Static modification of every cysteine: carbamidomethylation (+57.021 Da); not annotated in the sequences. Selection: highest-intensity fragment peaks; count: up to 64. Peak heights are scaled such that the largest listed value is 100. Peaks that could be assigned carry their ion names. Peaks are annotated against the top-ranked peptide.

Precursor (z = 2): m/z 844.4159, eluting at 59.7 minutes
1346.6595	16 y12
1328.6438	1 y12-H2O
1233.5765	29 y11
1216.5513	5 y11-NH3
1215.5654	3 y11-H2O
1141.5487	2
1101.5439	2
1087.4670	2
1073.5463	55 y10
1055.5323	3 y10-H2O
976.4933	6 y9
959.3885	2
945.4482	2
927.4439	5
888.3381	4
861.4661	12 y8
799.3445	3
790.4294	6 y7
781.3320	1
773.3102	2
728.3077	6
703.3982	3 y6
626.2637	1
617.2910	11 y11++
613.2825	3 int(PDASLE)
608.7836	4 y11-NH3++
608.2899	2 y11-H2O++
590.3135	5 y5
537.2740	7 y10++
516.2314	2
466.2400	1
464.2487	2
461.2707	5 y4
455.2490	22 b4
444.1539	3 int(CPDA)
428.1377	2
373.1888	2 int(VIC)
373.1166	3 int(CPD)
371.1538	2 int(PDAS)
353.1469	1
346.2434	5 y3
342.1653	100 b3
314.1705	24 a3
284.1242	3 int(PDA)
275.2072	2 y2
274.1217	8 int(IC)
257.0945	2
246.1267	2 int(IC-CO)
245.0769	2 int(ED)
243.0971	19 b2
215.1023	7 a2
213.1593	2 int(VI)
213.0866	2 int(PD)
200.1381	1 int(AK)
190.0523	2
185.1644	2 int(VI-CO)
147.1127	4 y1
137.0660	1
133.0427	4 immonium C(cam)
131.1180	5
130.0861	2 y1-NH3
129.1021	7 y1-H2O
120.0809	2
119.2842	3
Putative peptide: (+27.99)-DVVICPDASLEDAKK (confidence 90%)
Modifications: formylation on the N-terminus
Formula: C71H118N18O27S
Mass error: +2.2 ppm
Share of listed intensity explained: 88%
Backbone bonds with an ion: 13 of 14
Source protein: Parkinson disease protein 7 (PARK7, Q99497)
Residues: 49-63
Precursor neutral mass: 1686.817 Da
Order not fixed by the main ion series: D1-V2

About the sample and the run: The sample originates from Homo sapiens. Sample details: strain: VCaP; material: prostate cancer cell line. Protease used: trypsin. Instrument: Q Exactive Plus, HCD.